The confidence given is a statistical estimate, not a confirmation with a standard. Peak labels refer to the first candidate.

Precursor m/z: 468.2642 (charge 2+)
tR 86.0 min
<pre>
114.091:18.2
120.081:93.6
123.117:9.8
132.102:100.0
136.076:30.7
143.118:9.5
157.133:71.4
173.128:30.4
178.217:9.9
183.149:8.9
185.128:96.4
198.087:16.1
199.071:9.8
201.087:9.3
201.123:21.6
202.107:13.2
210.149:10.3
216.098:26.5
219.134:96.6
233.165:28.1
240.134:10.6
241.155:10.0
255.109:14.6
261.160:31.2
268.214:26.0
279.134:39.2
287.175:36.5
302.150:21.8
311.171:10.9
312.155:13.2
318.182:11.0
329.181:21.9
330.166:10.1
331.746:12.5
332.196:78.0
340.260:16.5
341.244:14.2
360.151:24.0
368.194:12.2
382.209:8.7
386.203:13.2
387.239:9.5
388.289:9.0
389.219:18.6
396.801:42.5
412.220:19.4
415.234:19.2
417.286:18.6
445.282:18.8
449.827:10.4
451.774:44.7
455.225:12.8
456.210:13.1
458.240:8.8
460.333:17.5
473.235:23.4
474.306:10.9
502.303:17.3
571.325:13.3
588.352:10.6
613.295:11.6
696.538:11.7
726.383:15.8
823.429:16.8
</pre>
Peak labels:
132.102 y1 +L
219.134 y2 +S
185.128 b2 +LA
332.196 b3 +F
445.282 b4 +L
502.303 b5 +G
114.091 y1-H2O
201.123 y2-H2O
329.181 y3-H2O
330.166 y3-NH3
473.235 y5-H2O
571.325 b6-H2O
157.133 a2
417.286 a4
474.306 a5
198.087 int SQ-H2O
216.098 int SQ
233.165 int FL-CO
261.160 int FL
318.182 int FLG
360.151 int GSQS
386.203 int LGSQ
389.219 int AFLG
120.081 imm F
Peptide call: LAFLGSQSL
Confidence: strong
Competing matches: LFAIGSQLS, very weak
The fragments do not clearly separate these candidates.
Mods: none; Mass error: +1.6 ppm; Explained intensity: 57%; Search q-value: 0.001; Species: Homo sapiens

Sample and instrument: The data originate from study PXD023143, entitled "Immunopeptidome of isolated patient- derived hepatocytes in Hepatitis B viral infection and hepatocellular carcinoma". The sample was taken from Homo sapiens. Note that the peptides were measured with no protease digestion. Fragmentation by HCD; spectra measured on Orbitrap Fusion Lumos.